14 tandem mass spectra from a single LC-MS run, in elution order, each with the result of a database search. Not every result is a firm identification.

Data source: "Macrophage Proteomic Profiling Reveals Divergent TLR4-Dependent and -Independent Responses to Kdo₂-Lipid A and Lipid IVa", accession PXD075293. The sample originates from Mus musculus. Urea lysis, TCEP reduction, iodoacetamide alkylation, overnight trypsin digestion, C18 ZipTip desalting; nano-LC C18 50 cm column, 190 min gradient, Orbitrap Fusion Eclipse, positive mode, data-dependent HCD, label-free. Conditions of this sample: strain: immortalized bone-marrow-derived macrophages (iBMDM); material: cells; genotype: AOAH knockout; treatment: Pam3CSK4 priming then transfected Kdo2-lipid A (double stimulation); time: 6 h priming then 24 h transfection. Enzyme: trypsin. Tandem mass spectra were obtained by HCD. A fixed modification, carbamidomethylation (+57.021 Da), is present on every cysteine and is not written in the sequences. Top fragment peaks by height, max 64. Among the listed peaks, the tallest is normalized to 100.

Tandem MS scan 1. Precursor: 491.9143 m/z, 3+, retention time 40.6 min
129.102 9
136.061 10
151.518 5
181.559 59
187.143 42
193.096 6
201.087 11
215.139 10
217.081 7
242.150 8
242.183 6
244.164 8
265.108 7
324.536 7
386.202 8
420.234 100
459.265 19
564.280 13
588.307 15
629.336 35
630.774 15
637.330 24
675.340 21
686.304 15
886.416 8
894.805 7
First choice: AEERAELSEGQVR
Reliability: 90%
Alternative assignments: -
PTMs: none | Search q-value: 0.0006 | From protein: Tropomyosin 1, alpha (Tpm1, Q8BP43)
What each peak is: b(2) at 201.087, y(7)-NH3++ at 386.202, y(4) at 459.265, y(5) at 588.307, y(11)++ at 637.330, y(6) at 675.340, b(6) at 686.304, b(8) at 886.416

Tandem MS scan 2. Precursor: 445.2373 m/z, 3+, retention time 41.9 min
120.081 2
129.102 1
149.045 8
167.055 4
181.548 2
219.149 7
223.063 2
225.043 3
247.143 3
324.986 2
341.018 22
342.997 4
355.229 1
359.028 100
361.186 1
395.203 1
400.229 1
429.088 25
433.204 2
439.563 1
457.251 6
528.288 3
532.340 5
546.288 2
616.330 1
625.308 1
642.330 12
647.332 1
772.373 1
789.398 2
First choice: KLGSTEATIEER
Reliability: 90%
Alternative assignments: -
PTMs: none | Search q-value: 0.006 | From protein: WD repeat-containing protein 43 (Wdr43, Q6ZQL4)
What each peak is: y(3) at 433.204, precursor-NH3+++ at 439.563, y(4)-H2O at 528.288, y(4) at 546.288, b(6) at 616.330, y(5) at 647.332
Probably co-isolated: VFNAGGAPR (2+, m/z 444.74): b(2) at 247.143, b(3) at 361.186, y(4) at 400.229, y(5) at 457.251, y(7) at 642.330, y(8) at 789.398

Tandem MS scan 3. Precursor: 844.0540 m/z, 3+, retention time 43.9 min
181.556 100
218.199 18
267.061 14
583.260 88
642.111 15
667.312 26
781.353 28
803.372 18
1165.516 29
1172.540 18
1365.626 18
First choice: TSPEPQRENASPAPGTTAEEAM(ox)SR
Reliability: 60%
Alternative assignments: -
What each peak is: y(11)++ at 583.260, y(13)++ at 667.312, y(16)++ at 803.372, y(11) at 1165.516, b(13) at 1365.626

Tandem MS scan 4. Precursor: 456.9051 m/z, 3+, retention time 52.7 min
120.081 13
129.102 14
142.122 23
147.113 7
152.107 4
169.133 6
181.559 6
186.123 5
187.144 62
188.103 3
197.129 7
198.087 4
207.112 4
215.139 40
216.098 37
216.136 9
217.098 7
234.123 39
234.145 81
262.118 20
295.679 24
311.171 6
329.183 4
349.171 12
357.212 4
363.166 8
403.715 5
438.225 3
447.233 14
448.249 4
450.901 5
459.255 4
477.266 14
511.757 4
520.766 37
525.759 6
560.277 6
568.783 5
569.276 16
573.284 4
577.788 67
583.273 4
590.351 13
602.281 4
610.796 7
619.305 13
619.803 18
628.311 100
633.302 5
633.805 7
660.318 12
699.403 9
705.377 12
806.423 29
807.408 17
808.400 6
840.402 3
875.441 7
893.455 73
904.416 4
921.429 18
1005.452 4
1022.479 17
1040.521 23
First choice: ITNFSTDIKDSK
Reliability: 99%
Alternative assignments: -
PTMs: none | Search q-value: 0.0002 | From protein: Plastin-2 (Lcp1, Q61233)
What each peak is: imm F at 120.081, y(1)-H2O at 129.102, y(1) at 147.113, a(2) at 187.144, TN-CO internal at 188.103, b(2)-H2O at 197.129, TN-H2O internal at 198.087, b(2) at 215.139, TN internal at 216.098, y(2)-H2O at 216.136, NF-CO internal at 234.123, y(2) at 234.145, NF internal at 262.118, y(5)++ at 295.679, b(3)-H2O at 311.171, b(3) at 329.183, y(3) at 349.171, DIK internal at 357.212, TNF internal at 363.166, y(7)++ at 403.715, y(8)-H2O++ at 438.225, y(8)++ at 447.233, precursor-H2O+++ at 450.901, y(4)-H2O at 459.255, y(4) at 477.266, y(9)-H2O++ at 511.757, y(9)++ at 520.766, y(10)-H2O++ at 568.783, y(10)-NH3++ at 569.276, y(10)++ at 577.788, y(5) at 590.351, y(11)-H2O++ at 619.305, y(11)-NH3++ at 619.803, y(11)++ at 628.311, y(6) at 705.377, y(7) at 806.423, y(8)-H2O at 875.441, y(8) at 893.455, y(9) at 1040.521

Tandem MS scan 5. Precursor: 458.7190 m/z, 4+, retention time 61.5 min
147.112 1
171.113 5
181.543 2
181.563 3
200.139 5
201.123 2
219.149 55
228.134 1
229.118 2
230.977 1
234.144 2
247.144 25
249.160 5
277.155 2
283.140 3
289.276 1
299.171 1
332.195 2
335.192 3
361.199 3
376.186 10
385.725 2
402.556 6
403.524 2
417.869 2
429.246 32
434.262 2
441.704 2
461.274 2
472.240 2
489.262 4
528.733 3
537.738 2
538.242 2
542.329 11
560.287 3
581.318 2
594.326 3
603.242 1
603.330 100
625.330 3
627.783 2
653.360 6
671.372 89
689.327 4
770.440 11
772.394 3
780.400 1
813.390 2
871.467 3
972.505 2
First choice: EFM(ox)DRHEIPTAQWR
Reliability: 90%
Alternative assignments: -
PTMs: oxidation on M3 | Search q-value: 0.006 | From protein: Trifunctional purine biosynthetic protein adenosine-3 (Gart, Q64737)
What each peak is: y(2) at 361.199, y(3) at 489.262, b(8)-H2O++ at 528.733, b(8)++ at 537.738, b(8)++ isotope at 538.242, y(4) at 560.287, b(10)-H2O++ at 627.783, y(7) at 871.467

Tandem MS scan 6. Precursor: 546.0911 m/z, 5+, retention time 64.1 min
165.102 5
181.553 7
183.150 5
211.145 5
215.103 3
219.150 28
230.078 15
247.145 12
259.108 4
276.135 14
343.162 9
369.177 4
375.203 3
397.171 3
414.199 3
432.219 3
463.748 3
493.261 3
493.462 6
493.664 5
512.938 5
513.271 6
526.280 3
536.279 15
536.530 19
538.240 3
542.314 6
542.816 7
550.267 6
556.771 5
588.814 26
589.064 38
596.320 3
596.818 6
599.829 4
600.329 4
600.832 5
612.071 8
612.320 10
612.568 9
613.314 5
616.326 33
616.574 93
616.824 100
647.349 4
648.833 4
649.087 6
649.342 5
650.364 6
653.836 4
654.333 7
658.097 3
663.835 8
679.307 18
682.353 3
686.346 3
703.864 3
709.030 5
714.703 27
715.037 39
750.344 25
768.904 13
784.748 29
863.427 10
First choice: VFQPLPHENKPLTLSSYQTNKER
Reliability: 90%
Alternative assignments: -
PTMs: none | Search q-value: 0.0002 | From protein: Cystatin-B (Cstb, Q62426)
What each peak is: a(2) at 219.150, b(2) at 247.145, b(3) at 375.203, y(13)+++ at 512.938, y(13)+++ isotope at 513.271, y(22)^5 at 526.280, y(9)++ at 556.771, y(10)++ at 613.314, y(5) at 647.349, y(11)++ at 663.835, y(17)+++ at 682.353, y(18)+++ at 714.703, y(18)+++ isotope at 715.037, y(13)++ at 768.904, y(20)+++ at 784.748
Probably co-isolated: DNLAEDIM(ox)R (2+, m/z 546.75): b(2) at 230.078, b(3) at 343.162, b(4) at 414.199, y(4) at 550.267, y(5) at 679.307, y(6) at 750.344, y(7) at 863.427

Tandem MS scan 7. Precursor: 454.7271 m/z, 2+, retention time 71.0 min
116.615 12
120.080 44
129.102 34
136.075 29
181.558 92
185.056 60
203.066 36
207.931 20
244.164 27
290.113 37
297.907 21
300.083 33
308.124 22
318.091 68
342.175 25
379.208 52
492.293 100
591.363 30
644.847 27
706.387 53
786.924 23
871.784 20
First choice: DSDVIGFR
Reliability: 99%
Alternative assignments: -
PTMs: none | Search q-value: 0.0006 | From protein: Intermembrane lipid transfer protein VPS13C (Vps13c, Q8BX70)
What each peak is: imm F at 120.080, b(2)-H2O at 185.056, b(2) at 203.066, b(3)-H2O at 300.083, b(3) at 318.091, y(3) at 379.208, y(4) at 492.293, y(5) at 591.363, y(6) at 706.387

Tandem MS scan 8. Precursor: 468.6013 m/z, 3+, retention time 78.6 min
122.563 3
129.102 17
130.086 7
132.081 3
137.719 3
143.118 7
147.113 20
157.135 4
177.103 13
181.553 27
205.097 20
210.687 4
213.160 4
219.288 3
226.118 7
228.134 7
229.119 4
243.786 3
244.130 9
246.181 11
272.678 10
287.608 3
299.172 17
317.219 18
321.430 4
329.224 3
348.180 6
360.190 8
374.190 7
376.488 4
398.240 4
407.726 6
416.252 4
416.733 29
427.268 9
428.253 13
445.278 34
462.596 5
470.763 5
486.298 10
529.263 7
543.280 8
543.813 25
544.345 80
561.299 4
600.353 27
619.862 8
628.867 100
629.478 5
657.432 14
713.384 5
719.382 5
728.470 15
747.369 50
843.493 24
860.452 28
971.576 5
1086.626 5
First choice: SFSQLSPLVLGQK
Reliability: 90%
Alternative assignments: -
PTMs: none | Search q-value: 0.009 | From protein: PR domain zinc finger protein 8 (Prdm8, Q8BZ97)
What each peak is: y(1)-H2O at 129.102, y(1)-NH3 at 130.086, y(1) at 147.113, y(5)++ at 272.678, LGQ internal at 299.172, y(6)++ at 329.224, VLGQ internal at 398.240, y(4)-H2O at 427.268, y(4)-NH3 at 428.253, y(4) at 445.278, precursor-H2O+++ at 462.596, y(5) at 544.345, y(6) at 657.432, b(7) at 747.369, b(8) at 860.452

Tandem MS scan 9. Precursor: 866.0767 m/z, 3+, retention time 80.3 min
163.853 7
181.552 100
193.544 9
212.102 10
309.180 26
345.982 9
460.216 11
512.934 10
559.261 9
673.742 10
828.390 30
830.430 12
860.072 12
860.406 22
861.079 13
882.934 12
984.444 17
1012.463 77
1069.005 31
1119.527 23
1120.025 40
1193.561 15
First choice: NPFTLGDSSNPDQSEKLQEFSQK
Reliability: 60%
Alternative assignments: -
What each peak is: b(2) at 212.102, b(4) at 460.216, precursor-H2O+++ at 860.072, precursor-NH3+++ at 860.406, y(15)++ at 882.934, y(18)++ at 1012.463, y(19)++ at 1069.005, y(20)++ at 1119.527, y(20)++ isotope at 1120.025

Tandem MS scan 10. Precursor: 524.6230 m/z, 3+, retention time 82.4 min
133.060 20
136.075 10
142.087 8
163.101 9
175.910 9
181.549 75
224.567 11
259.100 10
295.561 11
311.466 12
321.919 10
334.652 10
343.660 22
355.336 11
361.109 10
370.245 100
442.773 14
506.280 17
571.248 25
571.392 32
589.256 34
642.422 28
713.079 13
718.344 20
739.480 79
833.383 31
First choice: NKDSGSPFPAAVILR
Reliability: 90%
Alternative assignments: -
PTMs: none | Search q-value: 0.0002 | From protein: Lymphokine-activated killer T-cell-originated protein kinase (Pbk, Q9JJ78)
What each peak is: b(7)-H2O++ at 334.652, b(7)++ at 343.660, y(7)++ at 370.245, b(6)-H2O at 571.248, y(5) at 571.392, b(6) at 589.256, y(6) at 642.422, y(7) at 739.480, b(8) at 833.383

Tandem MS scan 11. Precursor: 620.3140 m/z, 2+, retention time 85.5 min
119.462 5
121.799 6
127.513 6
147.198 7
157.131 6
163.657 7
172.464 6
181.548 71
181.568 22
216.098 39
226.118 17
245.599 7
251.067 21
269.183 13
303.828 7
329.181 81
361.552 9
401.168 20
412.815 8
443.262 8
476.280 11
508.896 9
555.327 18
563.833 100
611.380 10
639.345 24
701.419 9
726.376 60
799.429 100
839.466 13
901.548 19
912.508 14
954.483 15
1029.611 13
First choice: GDLDISYITSR
Reliability: 99%
Alternative assignments: -
PTMs: none | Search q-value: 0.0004 | From protein: Cyclin-G-associated kinase (Gak, Q99KY4)
What each peak is: b(4) at 401.168, y(4) at 476.280, y(5) at 639.345, y(6) at 726.376, y(7) at 839.466, y(8) at 954.483

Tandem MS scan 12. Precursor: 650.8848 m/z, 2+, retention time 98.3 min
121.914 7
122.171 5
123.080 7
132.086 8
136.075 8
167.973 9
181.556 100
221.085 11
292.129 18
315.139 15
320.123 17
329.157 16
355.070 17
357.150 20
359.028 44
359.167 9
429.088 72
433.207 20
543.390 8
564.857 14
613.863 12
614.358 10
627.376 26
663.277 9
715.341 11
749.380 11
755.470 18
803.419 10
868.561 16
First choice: VAKLPFVINDGK
Reliability: 60%
Alternative assignments: -
What each peak is: y(4) at 433.207, b(7) at 755.470, b(8) at 868.561

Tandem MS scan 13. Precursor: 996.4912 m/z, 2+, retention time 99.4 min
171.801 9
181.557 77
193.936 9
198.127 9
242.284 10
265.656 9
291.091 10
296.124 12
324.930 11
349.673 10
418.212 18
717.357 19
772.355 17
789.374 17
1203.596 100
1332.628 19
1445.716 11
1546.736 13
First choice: AM(ox)NLTLEPEIFPAATDSR
Reliability: 60%
Alternative assignments: -
What each peak is: y(7) at 717.357, b(7)-NH3 at 772.355, b(7) at 789.374, y(11) at 1203.596, y(12) at 1332.628, y(13) at 1445.716, y(14) at 1546.736

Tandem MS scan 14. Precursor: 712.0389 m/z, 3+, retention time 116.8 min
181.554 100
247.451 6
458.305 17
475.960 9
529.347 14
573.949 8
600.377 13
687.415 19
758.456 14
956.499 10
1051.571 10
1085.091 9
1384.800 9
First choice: LEGSEVQLVEYEASAAGLIR
Reliability: 90%
Alternative assignments: -
PTMs: none | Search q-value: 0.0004 | From protein: Dipeptidyl peptidase 3 (Dpp3, Q99KK7)
What each peak is: y(4) at 458.305, y(5) at 529.347, y(6) at 600.377, y(7) at 687.415, y(8) at 758.456